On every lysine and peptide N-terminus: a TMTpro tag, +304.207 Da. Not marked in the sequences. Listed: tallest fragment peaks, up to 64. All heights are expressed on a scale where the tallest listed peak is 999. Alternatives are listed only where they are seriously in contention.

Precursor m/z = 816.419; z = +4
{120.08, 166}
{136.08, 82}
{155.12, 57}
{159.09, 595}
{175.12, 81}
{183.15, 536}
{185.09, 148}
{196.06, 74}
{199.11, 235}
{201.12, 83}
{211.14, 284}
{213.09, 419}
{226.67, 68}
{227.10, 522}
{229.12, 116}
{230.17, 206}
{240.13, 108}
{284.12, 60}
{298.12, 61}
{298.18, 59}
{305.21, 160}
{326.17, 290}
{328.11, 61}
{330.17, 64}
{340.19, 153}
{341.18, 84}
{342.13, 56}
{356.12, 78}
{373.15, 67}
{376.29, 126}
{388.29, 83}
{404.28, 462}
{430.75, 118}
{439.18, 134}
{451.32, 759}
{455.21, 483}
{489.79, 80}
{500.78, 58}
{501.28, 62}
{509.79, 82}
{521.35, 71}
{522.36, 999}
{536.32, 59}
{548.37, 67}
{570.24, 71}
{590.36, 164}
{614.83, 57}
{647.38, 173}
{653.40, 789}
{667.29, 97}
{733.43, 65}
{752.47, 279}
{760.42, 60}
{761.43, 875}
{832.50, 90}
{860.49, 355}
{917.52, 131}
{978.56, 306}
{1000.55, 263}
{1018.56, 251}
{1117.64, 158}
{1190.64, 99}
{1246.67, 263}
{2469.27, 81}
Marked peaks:
ion	m/z
imm(W)	159.09
PI-CO internal	183.15
DP-CO internal	185.09
PE-CO internal	199.11
TV internal	201.12
PI internal	211.14
DP internal	213.09
PE internal	227.10
VE internal	229.12
ADP internal	284.12
intact tag	305.21
DPI internal	326.17
DPD internal	328.11
TVE internal	330.17
PIE internal	340.19
EDP internal	342.13
WAD internal	373.15
a1	376.29
b1	404.28
PDPE internal	439.18
y1	451.32
DPIE internal	455.21
y6++	489.79
y2	522.36
b2	590.36
b3	647.38
y3	653.40
PIEDPD internal	667.29
a4	733.43
y4	752.47
b4	761.43
a5	832.50
b5	860.49
b6	917.52
y6	978.56
b7-H2O	1000.55
b7	1018.56
b8	1117.64
y8	1190.64
b9	1246.67
Possible peptides:
1) VWGNVGTVEWADPIEDPDPEVMAK: 99%
Elemental formula: C135[13C]14H226N30[15N]4O45S
Monoisotopic mass: 3261.6513 Da
Explained intensity: 85%
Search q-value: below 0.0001
Taxon: Homo sapiens
Precursor neutral mass: 3261.647 Da
Stretches of unproven order: W10-D16, P17-D18, P19-E20

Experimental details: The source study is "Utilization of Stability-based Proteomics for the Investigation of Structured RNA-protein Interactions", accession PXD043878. Source organism: Homo sapiens. Digestion: trypsin. Spectra were recorded on Orbitrap Exploris 480 using HCD fragmentation.